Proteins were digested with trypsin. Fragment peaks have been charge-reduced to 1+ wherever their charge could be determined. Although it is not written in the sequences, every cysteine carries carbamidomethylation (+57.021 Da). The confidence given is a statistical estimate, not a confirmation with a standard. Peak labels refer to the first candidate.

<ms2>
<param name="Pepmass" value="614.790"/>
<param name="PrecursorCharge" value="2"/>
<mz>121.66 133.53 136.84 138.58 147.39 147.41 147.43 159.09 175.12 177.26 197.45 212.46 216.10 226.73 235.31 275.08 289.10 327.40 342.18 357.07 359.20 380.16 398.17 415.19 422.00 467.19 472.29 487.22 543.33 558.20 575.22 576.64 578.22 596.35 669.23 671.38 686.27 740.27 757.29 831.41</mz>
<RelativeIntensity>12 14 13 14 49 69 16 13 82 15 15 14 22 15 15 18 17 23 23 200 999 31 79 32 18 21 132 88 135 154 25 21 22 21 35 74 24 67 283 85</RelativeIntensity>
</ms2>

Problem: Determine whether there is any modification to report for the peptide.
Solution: Reportable modification: yes; cyclisation to pyroglutamate on the N-terminus.

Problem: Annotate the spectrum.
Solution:
ion	m/z
y1+	175.12
y3+	359.20
y4+	472.29
y5+	543.33
y6+	671.38
y7+	831.41
b4+	398.17
b5+	558.20
b7+	757.29
y3-NH3+	342.18
b4-H2O+	380.16
b6-NH3+	669.23
b7-NH3+	740.27
internal TN	216.10
internal NC	275.08
internal CQ	289.10

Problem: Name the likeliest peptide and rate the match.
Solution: [-17.0265]-QATNCQAIPSR, probability 99%

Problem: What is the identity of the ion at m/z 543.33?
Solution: The m/z 543.33 peak is y5+, meaning the last 5 residues (AIPSR), charge 1+.

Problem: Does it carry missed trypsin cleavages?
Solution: Zero missed sites.